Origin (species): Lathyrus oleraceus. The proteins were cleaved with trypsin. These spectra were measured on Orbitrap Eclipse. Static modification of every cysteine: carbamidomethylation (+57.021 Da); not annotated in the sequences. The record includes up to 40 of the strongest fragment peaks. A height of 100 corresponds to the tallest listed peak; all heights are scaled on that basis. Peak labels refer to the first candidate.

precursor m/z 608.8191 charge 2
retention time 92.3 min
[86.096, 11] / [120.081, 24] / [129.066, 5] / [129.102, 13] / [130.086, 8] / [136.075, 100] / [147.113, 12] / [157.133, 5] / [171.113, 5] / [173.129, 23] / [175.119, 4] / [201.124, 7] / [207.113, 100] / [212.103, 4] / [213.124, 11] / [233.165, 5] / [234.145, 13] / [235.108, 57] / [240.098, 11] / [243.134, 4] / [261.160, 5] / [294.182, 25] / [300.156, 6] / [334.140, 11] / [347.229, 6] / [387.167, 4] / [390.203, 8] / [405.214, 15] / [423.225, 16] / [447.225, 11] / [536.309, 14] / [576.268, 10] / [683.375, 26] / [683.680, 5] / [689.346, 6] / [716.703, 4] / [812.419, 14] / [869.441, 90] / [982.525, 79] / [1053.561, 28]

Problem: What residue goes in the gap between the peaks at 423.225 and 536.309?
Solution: The match is leucine or isoleucine (L/I): gap 113.084, residue mass 113.084.

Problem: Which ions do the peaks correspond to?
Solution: 147.113: y1 +K, 294.182: y2 +F, 423.225: y3 +E, 536.309: y4 +L, 683.375: y5 +F, 812.419: y6 +E, 869.441: y7 +G, 982.525: y8 +L, 1053.561: y9 +A, 235.108: b2 +YA, 405.214: b4 +LG, 129.102: y1-H2O, 130.086: y1-NH3, 207.113: a2, 171.113: LG internal, 233.165: FL-CO internal, 243.134: LE internal, 261.160: FL internal, 300.156: LGE internal, 334.140: GEF internal, 390.203: EFL internal, 447.225: LGEF internal, 86.096: L/I immonium, 120.081: F immonium, 136.075: Y immonium

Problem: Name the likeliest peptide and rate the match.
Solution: YALGEFLEFK (0.99)

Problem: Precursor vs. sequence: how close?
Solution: From the calculated m/z, 608.8161, an error of +5.0 ppm follows.

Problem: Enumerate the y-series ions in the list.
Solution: y1, y2, y3, y4, y5, y6, y7, y8 and y9.